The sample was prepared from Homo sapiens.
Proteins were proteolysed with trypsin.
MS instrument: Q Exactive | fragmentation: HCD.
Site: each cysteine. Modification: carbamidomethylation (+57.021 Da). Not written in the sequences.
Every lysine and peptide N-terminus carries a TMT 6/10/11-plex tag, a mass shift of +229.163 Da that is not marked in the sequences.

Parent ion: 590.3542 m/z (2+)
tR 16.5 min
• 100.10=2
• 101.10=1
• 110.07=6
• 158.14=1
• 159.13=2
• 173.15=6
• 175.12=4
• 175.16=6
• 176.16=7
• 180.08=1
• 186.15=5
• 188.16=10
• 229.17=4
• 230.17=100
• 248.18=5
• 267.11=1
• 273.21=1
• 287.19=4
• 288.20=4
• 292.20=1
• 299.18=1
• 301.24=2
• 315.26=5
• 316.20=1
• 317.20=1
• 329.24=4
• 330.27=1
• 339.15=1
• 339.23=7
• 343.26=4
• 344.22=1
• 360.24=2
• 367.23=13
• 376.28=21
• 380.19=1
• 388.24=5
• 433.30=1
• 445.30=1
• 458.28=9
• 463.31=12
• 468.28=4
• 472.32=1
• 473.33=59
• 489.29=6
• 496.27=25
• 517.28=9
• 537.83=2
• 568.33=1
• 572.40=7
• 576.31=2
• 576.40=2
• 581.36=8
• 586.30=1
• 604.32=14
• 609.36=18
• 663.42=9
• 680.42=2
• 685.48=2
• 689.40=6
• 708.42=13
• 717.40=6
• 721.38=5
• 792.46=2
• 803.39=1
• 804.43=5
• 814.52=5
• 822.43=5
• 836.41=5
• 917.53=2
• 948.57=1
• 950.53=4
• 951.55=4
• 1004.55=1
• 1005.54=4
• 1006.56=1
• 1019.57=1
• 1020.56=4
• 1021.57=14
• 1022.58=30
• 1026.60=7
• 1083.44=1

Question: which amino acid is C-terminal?
K (lysine).

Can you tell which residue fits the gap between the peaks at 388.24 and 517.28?
Difference 129.04, in line with glutamate (E) (residue mass 129.04).

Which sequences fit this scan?
GTESISK (99%)

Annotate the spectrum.
mz,ion
230.17,tag ion
287.19,b(1)
360.24,a(2)
376.28,y(1)
388.24,b(2)
445.30,y(2)-18
463.31,y(2)
489.29,a(3)
517.28,b(3)
576.40,y(3)
586.30,b(4)-18
604.32,b(4)
663.42,y(4)
689.40,a(5)
717.40,b(5)
792.46,y(5)
804.43,b(6)

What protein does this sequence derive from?
Peptidyl-prolyl cis-trans isomerase FKBP3 (FKBP3, Q00688), residues 74 to 80.

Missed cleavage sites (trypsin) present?
No, none.